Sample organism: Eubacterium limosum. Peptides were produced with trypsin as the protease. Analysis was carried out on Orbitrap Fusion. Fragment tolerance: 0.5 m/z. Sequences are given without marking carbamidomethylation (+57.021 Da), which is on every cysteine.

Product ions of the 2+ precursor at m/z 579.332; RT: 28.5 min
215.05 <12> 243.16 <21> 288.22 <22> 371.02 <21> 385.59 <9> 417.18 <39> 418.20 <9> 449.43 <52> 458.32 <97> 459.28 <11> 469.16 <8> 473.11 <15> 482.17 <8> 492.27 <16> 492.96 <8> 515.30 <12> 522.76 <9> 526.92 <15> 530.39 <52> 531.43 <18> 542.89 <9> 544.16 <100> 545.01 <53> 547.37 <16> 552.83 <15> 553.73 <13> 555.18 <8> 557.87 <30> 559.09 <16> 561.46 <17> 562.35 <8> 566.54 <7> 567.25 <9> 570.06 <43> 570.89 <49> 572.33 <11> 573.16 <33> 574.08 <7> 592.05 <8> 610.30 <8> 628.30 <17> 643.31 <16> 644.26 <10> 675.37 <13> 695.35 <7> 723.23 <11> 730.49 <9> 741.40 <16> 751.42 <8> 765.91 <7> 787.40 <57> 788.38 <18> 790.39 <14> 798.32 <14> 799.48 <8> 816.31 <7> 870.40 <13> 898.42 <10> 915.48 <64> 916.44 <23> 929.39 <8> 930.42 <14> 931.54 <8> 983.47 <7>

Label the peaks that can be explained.
215.05: a2 | 243.16: b2 | 288.22: y2 | 371.02: b3 | 417.18: y3 | 418.20: y3 isotope | 458.32: y8(2+) | 515.30: b5 | 522.76: y9(2+) | 530.39: y4 | 531.43: y4 isotope | 570.06: parent-H2O(2+) | 610.30: b6-H2O | 628.30: b6 | 643.31: y5 | 730.49: y6 | 741.40: b7 | 787.40: y7 | 788.38: y7 isotope | 870.40: b8 | 898.42: y8-NH3 | 915.48: y8 | 916.44: y8 isotope | 983.47: b9

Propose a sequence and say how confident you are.
- LEQGSLIEIR - 99%

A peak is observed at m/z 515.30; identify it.
Ion b5 is the peak at m/z 515.30: the first 5 residues (LEQGS), charge 1+.